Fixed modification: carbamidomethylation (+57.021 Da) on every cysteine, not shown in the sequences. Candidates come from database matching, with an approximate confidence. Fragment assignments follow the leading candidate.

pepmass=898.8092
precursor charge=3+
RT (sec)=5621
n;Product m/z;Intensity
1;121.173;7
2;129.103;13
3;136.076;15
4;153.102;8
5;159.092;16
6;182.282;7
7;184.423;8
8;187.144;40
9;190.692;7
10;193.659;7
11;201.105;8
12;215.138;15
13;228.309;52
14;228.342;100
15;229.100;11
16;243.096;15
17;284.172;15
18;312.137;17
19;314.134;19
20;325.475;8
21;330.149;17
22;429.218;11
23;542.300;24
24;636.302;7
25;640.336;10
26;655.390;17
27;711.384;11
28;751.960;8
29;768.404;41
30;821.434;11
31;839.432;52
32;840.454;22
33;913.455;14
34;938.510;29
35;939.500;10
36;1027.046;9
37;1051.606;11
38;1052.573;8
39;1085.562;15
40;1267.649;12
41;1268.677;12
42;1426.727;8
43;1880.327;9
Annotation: 129.103 y1-H2O+, 187.144 a2+, 215.138 b2+, 284.172 y2+, 312.137 int(PMT-H2O), 330.149 int(PMT), 429.218 int(PMTV), 542.300 int(PMTVL), 640.336 y5+, 655.390 int(PMTVLI), 711.384 y6+, 768.404 y7+, 821.434 y8-H2O+, 839.432 y8+, 913.455 y19++, 938.510 y9+, 1051.606 y10+, 1267.649 y12+
Peptide: TIPMTVLINAGSASASEIVAGALQDHK (fairly confident)
Mods: none
Chemical formula: C116H196N32O39S
Calculated monoisotopic mass: 2693.4058 Da
Explained intensity: 48%
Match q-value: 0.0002
Protein: Probable CtpA-like serine protease (NCTC10529_00099, A0AAX2J071)
Protein positions: 306-332
Taxon: Kingella kingae
Neutral mass: 2693.406 Da

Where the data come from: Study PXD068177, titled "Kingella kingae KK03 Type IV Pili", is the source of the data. Biological source: Kingella kingae PYKK081. Proteins were subjected to digestion with trypsin. Acquisition instrument: Orbitrap Exploris 480.